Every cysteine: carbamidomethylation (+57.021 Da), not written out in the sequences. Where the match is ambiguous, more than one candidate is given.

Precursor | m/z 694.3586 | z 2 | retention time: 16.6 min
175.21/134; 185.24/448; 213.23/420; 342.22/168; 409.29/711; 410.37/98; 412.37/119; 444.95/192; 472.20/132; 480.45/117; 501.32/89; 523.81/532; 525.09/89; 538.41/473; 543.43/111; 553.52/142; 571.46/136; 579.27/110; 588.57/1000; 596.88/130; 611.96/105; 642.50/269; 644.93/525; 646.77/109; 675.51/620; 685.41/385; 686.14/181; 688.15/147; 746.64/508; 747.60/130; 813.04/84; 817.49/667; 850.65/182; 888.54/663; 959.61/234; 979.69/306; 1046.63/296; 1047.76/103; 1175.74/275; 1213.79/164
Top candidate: VLESAAAAHEPHR - very high, 99%
Formula: C59H94N20O19 | Calculated mass: 1386.7004 Da | Error: +1.6 ppm | Backbone bonds with an ion: 11 of 12 | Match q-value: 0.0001 | Protein match: Arginine--tRNA ligase (argS, A9W7L3) | Organism: Methylorubrum extorquens | Precursor neutral mass: 1386.703 Da
Fragment matches:
- y11++, 588.57
- y3, 409.29
- y7, 817.49
- y8, 888.54
- y5, 675.51
- y10++, 523.81
- y12++, 644.93
- y6, 746.64
- y4, 538.41
- a2, 185.24
- b2, 213.23
- precursor-H2O++, 685.41
- b10, 979.69
- y10, 1046.63
- y11, 1175.74
- b7, 642.50
- y9, 959.61
- y8++, 444.95
- b9, 850.65
- b3, 342.22
- b12, 1213.79
- b6-H2O, 553.52
- b6, 571.46
- y1, 175.21
- y6 13C, 747.60
- y9++, 480.45
- a6, 543.43
- y10 13C, 1047.76
- y3 13C, 410.37

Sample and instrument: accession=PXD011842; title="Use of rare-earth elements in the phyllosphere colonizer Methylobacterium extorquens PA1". Material from Methylorubrum extorquens PA1 was analysed. Sample details: strain: PA1; material: bacterial cells. Protein cleavage by trypsin. MS2 spectra: HCD, acquired on Orbitrap Fusion. Fragment masses are of low resolution, good to about 0.5 m/z.